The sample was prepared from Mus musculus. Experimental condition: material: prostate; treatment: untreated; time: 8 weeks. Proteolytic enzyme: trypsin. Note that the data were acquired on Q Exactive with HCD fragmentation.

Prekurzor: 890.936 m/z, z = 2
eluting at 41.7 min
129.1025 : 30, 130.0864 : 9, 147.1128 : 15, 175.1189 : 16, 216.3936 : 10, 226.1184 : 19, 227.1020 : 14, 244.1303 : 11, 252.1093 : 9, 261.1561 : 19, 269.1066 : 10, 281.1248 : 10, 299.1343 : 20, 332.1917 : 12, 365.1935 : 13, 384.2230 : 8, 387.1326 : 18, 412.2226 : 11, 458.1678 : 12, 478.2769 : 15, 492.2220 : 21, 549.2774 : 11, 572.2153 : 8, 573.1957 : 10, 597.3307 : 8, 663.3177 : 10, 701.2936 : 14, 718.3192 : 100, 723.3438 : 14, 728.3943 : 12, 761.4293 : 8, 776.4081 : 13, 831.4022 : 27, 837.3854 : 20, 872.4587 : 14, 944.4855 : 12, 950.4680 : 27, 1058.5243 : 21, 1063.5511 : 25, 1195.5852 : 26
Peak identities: 129.1025 -> y1-18 | 130.0864 -> y1-17 | 147.1128 -> y1 | 227.1020 -> internal-PE | 244.1303 -> a3 | 252.1093 -> internal-HN | 261.1561 -> y2 | 281.1248 -> internal-PSN-18 | 299.1343 -> internal-PSN | 332.1917 -> y3 | 365.1935 -> internal-NIH | 387.1326 -> internal-PEC(+57.02) | 458.1678 -> internal-PEC(+57.02)A | 478.2769 -> internal-IHNI | 492.2220 -> y4 | 549.2774 -> internal-PSNIH | 572.2153 -> internal-PEC(+57.02)AN | 663.3177 -> internal-PSNIHN | 701.2936 -> y6-17 | 718.3192 -> y6 | 723.3438 -> b7 | 831.4022 -> y7 | 837.3854 -> b8 | 944.4855 -> y8 | 950.4680 -> b9 | 1058.5243 -> y9 | 1063.5511 -> b10 | 1195.5852 -> y10
Proposed peptide: SSPSNIHNILPEC(+57.02)ANK
Conf.: 99%
Mods: carbamidomethylation on C13; Chemical formula: C74H121N23O26S; Monoisotopic mass: 1779.8574 Da; Explained intensity: 79%; Bonds covered: 9 of 15; From protein: Ras GTPase-activating-like protein IQGAP2 (Iqgap2, Q3UQ44); Species: Mus musculus